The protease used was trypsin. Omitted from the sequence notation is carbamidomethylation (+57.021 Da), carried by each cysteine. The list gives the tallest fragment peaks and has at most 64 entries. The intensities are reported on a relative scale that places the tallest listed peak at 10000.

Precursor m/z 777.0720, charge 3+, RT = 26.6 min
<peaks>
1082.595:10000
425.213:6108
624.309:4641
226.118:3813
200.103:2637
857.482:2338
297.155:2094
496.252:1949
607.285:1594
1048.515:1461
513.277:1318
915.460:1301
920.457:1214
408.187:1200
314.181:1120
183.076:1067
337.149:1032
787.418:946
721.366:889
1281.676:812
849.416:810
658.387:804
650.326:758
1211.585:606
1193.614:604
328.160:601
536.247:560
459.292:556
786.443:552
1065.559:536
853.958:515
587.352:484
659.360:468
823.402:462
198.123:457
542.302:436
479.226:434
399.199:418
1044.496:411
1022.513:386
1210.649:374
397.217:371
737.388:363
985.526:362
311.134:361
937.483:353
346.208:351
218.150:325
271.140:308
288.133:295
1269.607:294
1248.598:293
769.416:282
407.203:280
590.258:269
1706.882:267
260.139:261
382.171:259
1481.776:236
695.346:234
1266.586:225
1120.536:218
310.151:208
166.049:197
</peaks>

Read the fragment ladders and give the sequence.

The neutral mass of the precursor (m/z 777.0720, 3+) is 2328.194 Da.

The y series goes from the C-terminus, and its starting value is water plus a proton (19.018):
y2 218.150: +199.132 = maybe A + K; order not shown
y3 346.208: +128.058 = Q
y4 459.292: +113.084 = L/I
y5 587.352: +128.060 = Q
y6 658.387: +71.035 = A
y7 786.443: +128.056 = Q
y8 857.482: +71.039 = A
y10 1082.595: +225.113 = maybe P + Q; order not shown
y11 1210.649: +128.054 = Q
From the final y ion to the whole peptide (MH+): 1118.55 = a gap, not read here

Series: b; read from: N-terminus; start: a proton (1.007):
b2 200.103: +199.096 = maybe A + Q; order not shown
b3 297.155: +97.052 = P
b4 425.213: +128.058 = Q
b5 496.252: +71.039 = A
b6 624.309: +128.057 = Q
b7 721.366: +97.057 = P
b8 849.416: +128.050 = Q
b9 920.457: +71.041 = A
b10 1048.515: +128.058 = Q

Joining the ladders at b 1048.515 and y 1210.649: 71.04 = A

Reading, N- to C-terminus: <gap 199.096>PQAQPQAQAQ<gap 225.113>AQAQLQ<gap 199.132> (unresolved stretches are given as masses). Read L as L or I.

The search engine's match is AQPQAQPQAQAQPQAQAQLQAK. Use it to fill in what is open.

- AQ: calculated 199.096, observed 199.096
- PQ: calculated 225.111, observed 225.113
- AK: calculated 199.132, observed 199.132
Total: 2328.193 Da calculated, 2328.194 Da from the precursor.

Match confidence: 99%
Explained peaks: 183.08 is b2-NH3 | 198.12 is int QP-CO | 200.10 is b2 | 218.15 is y2 | 226.12 is int QP | 271.14 is int AQA | 297.16 is b3 | 328.16 is int QAQ | 346.21 is y3 | 397.22 is a4 | 399.20 is int QAQA | 407.20 is b4-H2O | 408.19 is b4-NH3 | 425.21 is b4 | 459.29 is y4 | 479.23 is b5-NH3 | 496.25 is b5 | 587.35 is y5 | 607.29 is b6-NH3 | 624.31 is b6 | 650.33 is int PQAQPQ | 658.39 is y6 | 721.37 is b7 | 769.42 is y7-NH3 | 786.44 is y7 | 849.42 is b8 | 857.48 is y8 | 920.46 is b9 | 1048.52 is b10 | 1065.56 is y20^2+ | 1082.60 is y10 | 1193.61 is y11-NH3 | 1210.65 is y11